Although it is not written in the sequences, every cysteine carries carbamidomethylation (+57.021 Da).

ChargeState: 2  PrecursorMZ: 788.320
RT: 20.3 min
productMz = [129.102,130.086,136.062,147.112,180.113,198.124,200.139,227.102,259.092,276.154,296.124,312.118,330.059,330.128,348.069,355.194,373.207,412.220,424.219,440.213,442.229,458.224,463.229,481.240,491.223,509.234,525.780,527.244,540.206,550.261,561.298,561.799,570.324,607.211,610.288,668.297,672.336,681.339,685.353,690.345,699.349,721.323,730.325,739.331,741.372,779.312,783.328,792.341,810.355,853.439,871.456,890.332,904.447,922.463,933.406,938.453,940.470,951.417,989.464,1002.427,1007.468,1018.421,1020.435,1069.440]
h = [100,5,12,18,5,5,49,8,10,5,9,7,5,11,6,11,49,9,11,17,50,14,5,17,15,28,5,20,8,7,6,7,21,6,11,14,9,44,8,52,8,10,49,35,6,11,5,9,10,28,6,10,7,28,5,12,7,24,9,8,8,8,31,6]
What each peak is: y1 (147.11) | y2 (276.15) | y3 (373.21) | y4 (540.21) | y5 (668.30) | y6 (783.33) | y8 (951.42) | b2 (259.09) | b3 (330.13) | b4 (458.22) | y1-H2O (129.10) | y1-NH3 (130.09) | y3-H2O (355.19) | y4-H3PO4 (442.23) | y5-H3PO4 (570.32) | y6-H3PO4 (685.35) | y8-H3PO4 (853.44) | y8-H2O (933.41) | y9-H3PO4 (1020.44) | y11-H3PO4^2+ (610.29) | b3-H2O (312.12) | b4-H2O (440.21) | b5-H3PO4 (527.24) | b5-H2O (607.21) | b8-H3PO4 (810.36) | b8-H2O (890.33) | b9-H3PO4 (938.45) | b9-H2O (1018.42) | precursor-H3PO4^2+ (739.33) | precursor-H2O^2+ (779.31) | int. AK (200.14) | int. PE (227.10) | int. PADK (412.22)
Ranking: {"EEAKS[+79.9663]PADKS[+79.9663]PEK": "99%"}
Calculated monoisotopic mass: 1574.6267 Da | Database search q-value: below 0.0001 | Neutral mass: 1574.625 Da | Stretches of unproven order: P6-A7

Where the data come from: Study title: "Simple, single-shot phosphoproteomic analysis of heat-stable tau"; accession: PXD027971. Organisms in this study: Macaca mulatta and Rattus norvegicus. Recorded for this sample: material: dorsolateral prefrontal cortex; time: 28.6 years of age; age group: aged; extract: heat-stable fraction, TiO2 phosphopeptide enrichment. Proteolysis was carried out with trypsin. Source instrument: Q Exactive.